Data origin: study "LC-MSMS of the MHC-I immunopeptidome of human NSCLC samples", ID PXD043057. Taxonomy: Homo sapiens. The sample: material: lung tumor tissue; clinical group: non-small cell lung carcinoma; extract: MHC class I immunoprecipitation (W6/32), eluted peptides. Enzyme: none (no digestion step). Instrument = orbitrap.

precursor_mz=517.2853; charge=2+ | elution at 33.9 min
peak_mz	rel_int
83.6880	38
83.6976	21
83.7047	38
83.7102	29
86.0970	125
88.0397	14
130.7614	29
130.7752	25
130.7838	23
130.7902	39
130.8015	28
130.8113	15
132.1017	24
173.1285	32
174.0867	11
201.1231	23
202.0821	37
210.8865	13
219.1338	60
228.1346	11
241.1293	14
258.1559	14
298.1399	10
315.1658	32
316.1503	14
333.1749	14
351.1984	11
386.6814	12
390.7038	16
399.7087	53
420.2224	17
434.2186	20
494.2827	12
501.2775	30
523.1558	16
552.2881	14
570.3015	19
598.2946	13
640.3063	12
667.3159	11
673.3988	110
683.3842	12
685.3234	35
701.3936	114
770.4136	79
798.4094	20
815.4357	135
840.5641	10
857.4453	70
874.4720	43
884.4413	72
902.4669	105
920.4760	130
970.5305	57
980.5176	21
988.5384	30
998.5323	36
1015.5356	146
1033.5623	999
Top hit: TRDKSINSL (prob. 0.99)
Mods: none
Calculated monoisotopic mass: 1032.5564 Da
Precursor mass error: -0.3 ppm
Intensity explained: 62%
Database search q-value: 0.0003
Protein: Antiviral innate immune response effector IFIT1 (IFIT1, P09914)
Taxon: Homo sapiens
Measured neutral mass: 1032.556 Da
Stretches of unproven order: T1-R2, D3-K4, S5-I6
Fragment matches:
1033.56: parent
815.44: b7
86.10: immonium L/I
701.39: b6
673.40: a6
902.47: b8
219.13: y2
399.71: b7-NH3²⁺
874.47: a8
315.17: y3-H2O
501.28: b4
132.10: y1
201.12: y2-H2O
798.41: b7-NH3
570.30: b5-H2O
333.17: y3
258.16: b2
88.04: immonium D
241.13: b2-NH3
316.15: y3-NH3
683.38: b6-H2O
351.20: b6²⁺